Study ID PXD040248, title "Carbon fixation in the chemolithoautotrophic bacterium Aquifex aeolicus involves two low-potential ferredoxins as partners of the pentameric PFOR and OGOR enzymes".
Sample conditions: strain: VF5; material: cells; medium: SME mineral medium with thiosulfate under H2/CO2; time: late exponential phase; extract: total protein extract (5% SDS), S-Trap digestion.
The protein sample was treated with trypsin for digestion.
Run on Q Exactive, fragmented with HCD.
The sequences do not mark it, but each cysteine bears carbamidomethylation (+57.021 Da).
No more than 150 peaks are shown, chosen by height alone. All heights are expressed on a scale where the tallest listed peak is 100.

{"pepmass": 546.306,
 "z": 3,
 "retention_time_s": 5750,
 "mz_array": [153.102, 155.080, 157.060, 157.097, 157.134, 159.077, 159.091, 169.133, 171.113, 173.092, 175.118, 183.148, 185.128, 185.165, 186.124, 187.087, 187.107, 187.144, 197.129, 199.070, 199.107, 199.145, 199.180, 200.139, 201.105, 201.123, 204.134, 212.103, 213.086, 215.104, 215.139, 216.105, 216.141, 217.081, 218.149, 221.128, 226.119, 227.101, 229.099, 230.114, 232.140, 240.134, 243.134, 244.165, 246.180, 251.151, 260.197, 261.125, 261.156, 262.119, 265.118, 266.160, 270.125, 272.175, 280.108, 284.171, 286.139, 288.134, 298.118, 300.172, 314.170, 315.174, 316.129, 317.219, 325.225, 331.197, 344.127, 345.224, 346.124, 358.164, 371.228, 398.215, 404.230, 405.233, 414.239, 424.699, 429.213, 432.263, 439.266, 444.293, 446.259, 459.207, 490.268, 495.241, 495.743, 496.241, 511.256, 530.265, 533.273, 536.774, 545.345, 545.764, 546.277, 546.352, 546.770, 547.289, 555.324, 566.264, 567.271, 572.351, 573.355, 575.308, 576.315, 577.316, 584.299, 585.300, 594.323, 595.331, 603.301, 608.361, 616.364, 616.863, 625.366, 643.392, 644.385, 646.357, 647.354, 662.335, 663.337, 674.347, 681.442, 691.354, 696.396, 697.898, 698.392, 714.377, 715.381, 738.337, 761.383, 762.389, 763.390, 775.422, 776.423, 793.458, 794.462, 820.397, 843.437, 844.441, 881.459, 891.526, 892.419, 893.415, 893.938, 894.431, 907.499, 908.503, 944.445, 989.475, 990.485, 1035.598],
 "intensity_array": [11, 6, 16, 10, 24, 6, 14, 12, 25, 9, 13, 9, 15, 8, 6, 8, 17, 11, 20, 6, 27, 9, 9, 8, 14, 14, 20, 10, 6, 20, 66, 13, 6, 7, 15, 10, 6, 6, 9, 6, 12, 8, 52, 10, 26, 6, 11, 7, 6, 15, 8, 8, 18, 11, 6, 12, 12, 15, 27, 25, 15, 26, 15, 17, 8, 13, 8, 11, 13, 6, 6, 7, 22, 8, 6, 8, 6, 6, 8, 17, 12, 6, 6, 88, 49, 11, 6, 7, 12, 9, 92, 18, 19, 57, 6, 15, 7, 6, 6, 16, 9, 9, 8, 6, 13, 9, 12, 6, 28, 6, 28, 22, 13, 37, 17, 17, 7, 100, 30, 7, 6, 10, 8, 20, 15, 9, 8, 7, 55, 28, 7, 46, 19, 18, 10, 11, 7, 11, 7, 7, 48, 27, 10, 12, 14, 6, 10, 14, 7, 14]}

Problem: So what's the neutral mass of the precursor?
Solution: In daltons, 1635.896, from (m/z − 1.00728) × 3.

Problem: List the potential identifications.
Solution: IEYPVKNPADLLHK - very strong

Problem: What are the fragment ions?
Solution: a2 = 215.139, b2 = 243.134, y11²⁺ = 616.364, y11²⁺ isotope = 616.863, y12²⁺ = 697.898, y7 = 793.458, y9 = 1035.598, y8 = 907.499, b5-H2O = 584.299, y5 = 625.366, y2 = 284.171, b7 = 844.441, y7 isotope = 794.462, b5-H2O isotope = 585.300, y6 = 696.396, y2-H2O = 266.160, a2 isotope = 216.141, y8 isotope = 908.503

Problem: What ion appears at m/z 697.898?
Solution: The peak at m/z 697.898 is y12²⁺: the last 12 residues (YPVKNPADLLHK), charge 2+.